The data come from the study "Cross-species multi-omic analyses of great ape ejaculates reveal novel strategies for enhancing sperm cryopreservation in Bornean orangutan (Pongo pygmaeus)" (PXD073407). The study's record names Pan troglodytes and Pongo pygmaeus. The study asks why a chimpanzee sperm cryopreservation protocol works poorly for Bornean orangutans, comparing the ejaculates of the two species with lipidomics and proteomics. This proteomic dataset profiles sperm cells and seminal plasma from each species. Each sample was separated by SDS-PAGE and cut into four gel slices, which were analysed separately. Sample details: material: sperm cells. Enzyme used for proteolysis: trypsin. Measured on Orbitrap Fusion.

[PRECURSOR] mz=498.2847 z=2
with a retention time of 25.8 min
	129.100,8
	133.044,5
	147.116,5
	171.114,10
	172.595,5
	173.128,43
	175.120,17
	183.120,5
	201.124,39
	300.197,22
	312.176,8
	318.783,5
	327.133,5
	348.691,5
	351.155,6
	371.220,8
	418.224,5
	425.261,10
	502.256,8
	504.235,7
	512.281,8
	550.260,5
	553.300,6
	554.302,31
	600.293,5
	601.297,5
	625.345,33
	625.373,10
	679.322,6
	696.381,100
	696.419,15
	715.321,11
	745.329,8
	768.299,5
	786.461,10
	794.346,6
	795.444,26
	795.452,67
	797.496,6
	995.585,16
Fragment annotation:
y1: 175.120
y2: 312.176
y3: 425.261
y4: 554.302
y5: 625.345
y6: 696.381
y6++: 348.691
y7: 795.444
b2: 201.124
b3: 300.197
b6-H2O: 553.300
a2: 173.128
int. VA: 171.114
Putative IDs:
1. SLVAAELHR, probability 0.99
Elemental formula: C43H74N14O13
Theoretical neutral mass: 994.5560 Da
Precursor error: -1.1 ppm
Bonds covered: 7 of 8
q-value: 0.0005
Precursor neutral mass: 994.555 Da